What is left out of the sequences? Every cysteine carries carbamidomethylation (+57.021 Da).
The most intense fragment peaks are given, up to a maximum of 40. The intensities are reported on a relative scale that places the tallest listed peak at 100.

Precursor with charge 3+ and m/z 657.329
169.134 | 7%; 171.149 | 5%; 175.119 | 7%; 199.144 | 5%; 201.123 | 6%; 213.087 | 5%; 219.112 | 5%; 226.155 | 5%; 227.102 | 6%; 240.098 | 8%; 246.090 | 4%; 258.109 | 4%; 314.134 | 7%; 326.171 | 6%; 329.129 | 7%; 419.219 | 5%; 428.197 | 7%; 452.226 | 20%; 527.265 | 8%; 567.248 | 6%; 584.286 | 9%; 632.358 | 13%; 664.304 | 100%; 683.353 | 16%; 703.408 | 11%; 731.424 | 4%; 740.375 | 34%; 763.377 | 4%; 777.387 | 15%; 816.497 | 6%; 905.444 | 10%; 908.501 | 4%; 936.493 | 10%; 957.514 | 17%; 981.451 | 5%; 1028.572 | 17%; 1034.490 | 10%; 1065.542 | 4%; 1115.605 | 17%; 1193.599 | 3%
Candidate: CPAVVGVGPVEQLPDYNR
Confidence: high
Chemical formula: C86H136N24O27S
Monoisotopic mass: 1968.9727 Da
Share of listed intensity explained: 69%
Backbone bonds with an ion: 13 of 17
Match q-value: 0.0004
Source protein: Mitochondrial-processing peptidase subunit beta (NEMVEDRAFT_v1g168160, A7S9Y6)
Taxon: Nematostella vectensis
Residues the ladder does not order: C1-A3, P9-V10, Y16-N17
Explained peaks: 175.119: y1+, 452.226: y3+, 567.248: y4+, 664.304: y5+, 777.387: y6+, 905.444: y7+, 1034.490: y8+, 329.129: b3+, 428.197: b4+, 527.265: b5+, 584.286: b6+, 683.353: b7+, 740.375: b8+, 936.493: b10+, 1065.542: b11+, 1193.599: b12+, 763.377: y14-NH3++, 908.501: a10+, 171.149: internal VV-CO, 199.144: internal VV, 213.087: internal PD, 240.098: internal EQ-H2O, 258.109: internal EQ, 326.171: internal PVE

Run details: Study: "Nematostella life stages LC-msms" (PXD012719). The sample was taken from Nematostella vectensis. Enzyme: trypsin. Data acquired on Q Exactive. The software merged each recognised isotope cluster into one peak at charge 1.